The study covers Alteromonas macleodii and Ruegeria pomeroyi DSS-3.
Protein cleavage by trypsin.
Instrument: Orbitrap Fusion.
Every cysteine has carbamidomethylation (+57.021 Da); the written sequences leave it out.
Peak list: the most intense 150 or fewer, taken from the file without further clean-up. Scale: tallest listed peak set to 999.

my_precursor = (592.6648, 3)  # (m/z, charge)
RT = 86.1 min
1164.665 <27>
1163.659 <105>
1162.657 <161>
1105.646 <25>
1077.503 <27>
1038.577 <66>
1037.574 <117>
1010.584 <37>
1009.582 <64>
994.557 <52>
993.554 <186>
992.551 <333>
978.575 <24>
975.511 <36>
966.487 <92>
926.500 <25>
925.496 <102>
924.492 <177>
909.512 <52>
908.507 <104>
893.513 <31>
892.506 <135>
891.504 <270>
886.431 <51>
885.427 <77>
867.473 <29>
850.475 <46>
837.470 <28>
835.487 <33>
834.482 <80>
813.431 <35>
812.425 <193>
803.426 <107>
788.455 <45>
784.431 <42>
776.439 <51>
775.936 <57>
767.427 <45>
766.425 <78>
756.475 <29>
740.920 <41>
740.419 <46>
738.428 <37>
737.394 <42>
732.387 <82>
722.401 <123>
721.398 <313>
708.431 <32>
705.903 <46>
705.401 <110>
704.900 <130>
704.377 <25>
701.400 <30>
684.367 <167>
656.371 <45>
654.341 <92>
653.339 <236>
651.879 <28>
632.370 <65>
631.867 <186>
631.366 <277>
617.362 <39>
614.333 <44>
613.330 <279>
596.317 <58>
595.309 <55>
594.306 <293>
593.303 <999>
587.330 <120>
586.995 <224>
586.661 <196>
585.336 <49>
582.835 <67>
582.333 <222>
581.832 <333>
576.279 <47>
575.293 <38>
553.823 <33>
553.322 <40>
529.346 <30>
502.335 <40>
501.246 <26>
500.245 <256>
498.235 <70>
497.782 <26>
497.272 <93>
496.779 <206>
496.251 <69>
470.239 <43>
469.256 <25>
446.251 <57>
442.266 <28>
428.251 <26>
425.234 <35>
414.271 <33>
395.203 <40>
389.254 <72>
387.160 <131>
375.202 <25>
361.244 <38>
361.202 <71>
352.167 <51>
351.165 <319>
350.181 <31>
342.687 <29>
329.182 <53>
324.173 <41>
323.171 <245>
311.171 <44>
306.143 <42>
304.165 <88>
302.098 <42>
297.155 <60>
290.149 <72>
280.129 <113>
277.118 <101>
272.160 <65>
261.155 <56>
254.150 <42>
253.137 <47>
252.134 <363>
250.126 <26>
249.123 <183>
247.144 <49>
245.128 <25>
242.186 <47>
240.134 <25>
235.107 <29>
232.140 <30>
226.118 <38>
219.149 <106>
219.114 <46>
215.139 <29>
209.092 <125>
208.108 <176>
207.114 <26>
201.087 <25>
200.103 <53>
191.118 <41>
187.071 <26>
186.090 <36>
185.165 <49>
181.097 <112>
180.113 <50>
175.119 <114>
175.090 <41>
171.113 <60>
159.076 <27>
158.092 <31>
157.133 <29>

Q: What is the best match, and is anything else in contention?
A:
* QPAAFVGITGIKPTYGR: 99%

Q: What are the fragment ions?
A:
  175.12 y_1
  232.14 y_2
  395.20 y_3
  496.25 y_4
  721.40 y_6
  361.20 y_6 2+
  834.48 y_7
  891.50 y_8
  446.25 y_8 2+
  992.55 y_9
  496.78 y_9 2+
  553.32 y_10 2+
  1162.66 y_11
  581.83 y_11 2+
  631.37 y_12 2+
  704.90 y_13 2+
  740.42 y_14 2+
  775.94 y_15 2+
  226.12 b_2
  297.16 b_3
  784.43 b_8
  158.09 y_1-NH3
  575.29 y_5-H2O
  576.28 y_5-NH3
  704.38 y_6-NH3
  208.11 b_2-H2O
  209.09 b_2-NH3
  280.13 b_3-NH3
  350.18 b_4-H2O
  351.17 b_4-NH3
  498.24 b_5-NH3
  596.32 b_6-H2O
  653.34 b_7-H2O
  766.43 b_8-H2O
  867.47 b_9-H2O
  924.49 b_10-H2O
  1037.57 b_11-H2O
  586.66 precursor-H2O 3+
  159.08 internal-TG
  171.11 internal-GI
  191.12 internal-AF-CO
  215.14 internal-IT
  219.11 internal-AF
  219.15 internal-FV-CO
  240.13 internal-PAA
  242.19 internal-IK
  247.14 internal-FV
  254.15 internal-GIT-H2O
  272.16 internal-GIT
  290.15 internal-AAF
  304.17 internal-FVG
  329.18 internal-GITG
  375.20 internal-AFVG
  352.17 b_4-NH3 13C
  553.82 y_10 2+ 13C
  582.33 y_11 2+ 13C
  582.84 y_11 2+ 13C2
  587.00 precursor-H2O 3+ 13C
  587.33 precursor-H2O 3+ 13C2
  631.87 y_12 2+ 13C
  632.37 y_12 2+ 13C2
  654.34 b_7-H2O 13C
  705.40 y_13 2+ 13C
  705.90 y_13 2+ 13C2
  722.40 y_6 13C
  740.92 y_14 2+ 13C
  767.43 b_8-H2O 13C
  776.44 y_15 2+ 13C
  835.49 y_7 13C
  892.51 y_8 13C
  893.51 y_8 13C2
  925.50 b_10-H2O 13C
  926.50 b_10-H2O 13C2
  993.55 y_9 13C
  994.56 y_9 13C2
  1038.58 b_11-H2O 13C
  1163.66 y_11 13C
  1164.67 y_11 13C2
Looks chimeric with: RDDLIAQYADDLKNK, charge 3, m/z 593.31; its peaks: y_2 261.16, b_3 387.16, b_4 500.25, y_4 502.34, b_5 613.33, y_5 617.36, b_6 684.37, y_6 732.39, y_7 803.43, b_7 812.43, y_8 966.49